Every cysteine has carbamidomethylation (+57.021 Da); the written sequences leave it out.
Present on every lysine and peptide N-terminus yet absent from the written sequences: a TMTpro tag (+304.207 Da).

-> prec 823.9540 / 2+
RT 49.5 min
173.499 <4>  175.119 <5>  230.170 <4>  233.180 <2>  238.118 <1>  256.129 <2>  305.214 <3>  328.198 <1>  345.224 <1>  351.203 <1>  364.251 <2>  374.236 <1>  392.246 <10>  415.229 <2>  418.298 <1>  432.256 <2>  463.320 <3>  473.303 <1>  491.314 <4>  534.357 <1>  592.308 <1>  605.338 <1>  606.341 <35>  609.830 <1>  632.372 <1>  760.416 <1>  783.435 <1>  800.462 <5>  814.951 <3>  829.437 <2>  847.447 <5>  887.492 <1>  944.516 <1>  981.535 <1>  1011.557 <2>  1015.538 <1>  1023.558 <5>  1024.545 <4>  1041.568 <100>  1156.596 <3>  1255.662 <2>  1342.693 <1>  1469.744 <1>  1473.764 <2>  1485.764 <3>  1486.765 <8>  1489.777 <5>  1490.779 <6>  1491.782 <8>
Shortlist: {"SVDPGSPASLSGLR": "very strong, 99%"}
Modified residues: only the fixed ones
Formula: C64[13C]7H120N18[15N]2O24
Theoretical neutral mass: 1645.8960 Da
Precursor error: -1.5 ppm
Share of listed intensity explained: 78%
Cleavages seen: 9 of 13
Taxon: Rattus norvegicus
Residues the ladder does not order: P4-G5, P7-A8, S9-L10, G12-L13
Ion assignments:
| m/z | ion |
|---|---|
| 1041.568 | y11 |
| 606.341 | b3 |
| 392.246 | b1 |
| 175.119 | y1 |
| 1023.558 | y11-18 |
| 800.462 | y8 |
| 847.447 | b6 |
| 491.314 | b2 |
| 1024.545 | y11-17 |
| 305.214 | cleaved tag |
| 814.951 | precursor-18^2 |
| 1156.596 | y12 |
| 463.320 | a2 |
| 829.437 | b6-18 |
| 432.256 | y4 |
| 1255.662 | y13 |
| 364.251 | a1 |
| 256.129 | internal SPA |
| 415.229 | y4-17 |
| 328.198 | y3-17 |
| 238.118 | internal SPA-18 |
| 783.435 | y8-17 |
| 887.492 | y9 |
| 345.224 | y3 |
| 473.303 | b2-18 |
| 632.372 | y6 |
| 1015.538 | b8 |
| 760.416 | b5 |

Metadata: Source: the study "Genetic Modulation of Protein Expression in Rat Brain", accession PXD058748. The origin of the sample is Rattus norvegicus. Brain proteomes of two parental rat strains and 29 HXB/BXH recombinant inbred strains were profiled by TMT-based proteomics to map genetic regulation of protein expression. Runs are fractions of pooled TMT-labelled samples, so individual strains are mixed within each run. Sample conditions: material: whole brain. Digested with trypsin. Data were collected with HCD fragmentation on Orbitrap Fusion.